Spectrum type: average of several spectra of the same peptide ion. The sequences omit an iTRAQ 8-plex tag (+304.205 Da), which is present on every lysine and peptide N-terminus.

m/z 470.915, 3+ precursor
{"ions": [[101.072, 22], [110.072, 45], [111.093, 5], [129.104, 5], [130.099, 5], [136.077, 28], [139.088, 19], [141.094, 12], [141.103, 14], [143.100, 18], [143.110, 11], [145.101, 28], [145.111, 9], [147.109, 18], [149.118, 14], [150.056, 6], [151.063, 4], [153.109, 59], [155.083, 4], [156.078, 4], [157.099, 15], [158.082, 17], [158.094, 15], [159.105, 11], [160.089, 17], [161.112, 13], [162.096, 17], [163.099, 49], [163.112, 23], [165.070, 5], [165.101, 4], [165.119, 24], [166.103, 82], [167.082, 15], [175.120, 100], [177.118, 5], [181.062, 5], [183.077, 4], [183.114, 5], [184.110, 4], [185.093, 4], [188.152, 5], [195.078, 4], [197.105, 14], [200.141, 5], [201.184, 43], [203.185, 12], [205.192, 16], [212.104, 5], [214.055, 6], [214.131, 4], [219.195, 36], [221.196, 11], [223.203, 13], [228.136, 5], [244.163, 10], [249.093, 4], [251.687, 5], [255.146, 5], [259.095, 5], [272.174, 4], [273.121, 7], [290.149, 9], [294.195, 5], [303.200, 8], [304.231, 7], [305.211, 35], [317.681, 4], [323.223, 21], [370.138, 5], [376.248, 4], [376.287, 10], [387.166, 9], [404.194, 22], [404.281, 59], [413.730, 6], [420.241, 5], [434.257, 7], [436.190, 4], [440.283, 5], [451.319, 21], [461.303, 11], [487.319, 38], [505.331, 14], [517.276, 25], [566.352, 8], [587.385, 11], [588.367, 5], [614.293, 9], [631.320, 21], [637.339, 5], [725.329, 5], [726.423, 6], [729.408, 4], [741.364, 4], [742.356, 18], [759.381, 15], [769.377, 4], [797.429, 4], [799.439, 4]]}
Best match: VTM[Oxidation]QNLNDR
Certainty: high, 99%
Could also be: none
PTMs: oxidation on M3
Order not shown by the fragments: none
Annotation: 101.072 [imm(Q)], 158.094 [y1-NH3], 175.120 [y1], 273.121 [y2-NH3], 290.149 [y2], 305.211 [cleaved tag], 376.287 [a1], 387.166 [y3-NH3], 404.194 [y3], 404.281 [b1], 487.319 [b2-H2O], 505.331 [b2], 517.276 [y4], 588.367 [b3-CH4SO], 614.293 [y5-NH3], 631.320 [y5], 741.364 [y6-H2O], 742.356 [y6-NH3], 759.381 [y6]

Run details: The material is from Escherichia coli. MS/MS fragmentation: HCD.